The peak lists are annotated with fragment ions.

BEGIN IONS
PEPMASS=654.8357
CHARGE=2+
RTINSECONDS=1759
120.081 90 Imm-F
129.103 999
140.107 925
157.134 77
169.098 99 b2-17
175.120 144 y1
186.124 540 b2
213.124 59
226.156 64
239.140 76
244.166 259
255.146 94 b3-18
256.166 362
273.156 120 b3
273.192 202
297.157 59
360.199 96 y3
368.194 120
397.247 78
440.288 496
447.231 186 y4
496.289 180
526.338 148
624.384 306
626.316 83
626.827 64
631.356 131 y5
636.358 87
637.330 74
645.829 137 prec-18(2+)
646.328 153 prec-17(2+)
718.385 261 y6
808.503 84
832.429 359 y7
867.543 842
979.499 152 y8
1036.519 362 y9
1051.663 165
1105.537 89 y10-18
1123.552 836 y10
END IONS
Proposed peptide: GKSGFNSK[Propionyl]SGQR
Certainty: 90%
PTMs: propionylation on K8
Elemental formula: C54H89N19O19
Theoretical neutral mass: 1307.6582 Da
Precursor mass error: -1.0 ppm
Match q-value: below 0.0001
Protein match: Heterogeneous nuclear ribonucleoproteins C1/C2 (HNRNPC, P07910)

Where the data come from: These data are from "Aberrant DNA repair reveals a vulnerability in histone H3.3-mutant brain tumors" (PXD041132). Material from Homo sapiens was analysed. The study asks how pediatric glioma histone H3.3 mutations (K27M, G34R, G34V) affect histone modifications alongside aberrant DNA repair. U2OS cells expressing SNAP-tagged wild-type or mutant H3.3 were extracted, and histone bands were profiled for post-translational modifications by label-free LC-MS/MS, with solvent blanks included. Conditions of this sample: strain: U2OS; material: cells (histone gel bands from total extract). Proteolysis was carried out with trypsin. These are HCD spectra acquired on Q Exactive HF.